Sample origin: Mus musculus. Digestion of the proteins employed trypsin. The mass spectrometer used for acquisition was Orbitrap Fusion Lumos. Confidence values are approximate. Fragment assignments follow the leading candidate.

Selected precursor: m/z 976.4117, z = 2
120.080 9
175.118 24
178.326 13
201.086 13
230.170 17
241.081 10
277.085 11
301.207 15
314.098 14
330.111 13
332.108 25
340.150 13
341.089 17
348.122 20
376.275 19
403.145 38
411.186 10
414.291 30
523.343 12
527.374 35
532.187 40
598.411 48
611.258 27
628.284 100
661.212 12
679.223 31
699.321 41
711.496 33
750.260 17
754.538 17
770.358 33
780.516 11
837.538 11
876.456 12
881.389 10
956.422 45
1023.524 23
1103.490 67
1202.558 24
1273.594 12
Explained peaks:
628.284 → y4
1103.490 → y9
956.422 → y8
699.321 → y5
532.187 → b5
403.145 → b4
770.358 → y6
679.223 → b6
611.258 → y4-NH3
332.108 → b3
175.118 → y1
1202.558 → y10
348.122 → internal AEM[Oxidation]
341.089 → internal PY[Phospho]
750.260 → b7
314.098 → b3-H2O
330.111 → internal AEM[Oxidation]-H2O
201.086 → internal AE
1273.594 → y11
661.212 → b6-H2O
277.085 → internal EM[Oxidation]
881.389 → y7-H2O
120.080 → imm(F)
Peptide: [Acetyl]-SSDAEM[Oxidation]AVFGEAAPY[Phospho]LR (prob. 99%)
Formula: C81H123N20O32PS | Theoretical neutral mass: 1950.8071 Da | Explained intensity: 66% | Bond coverage: 11 of 16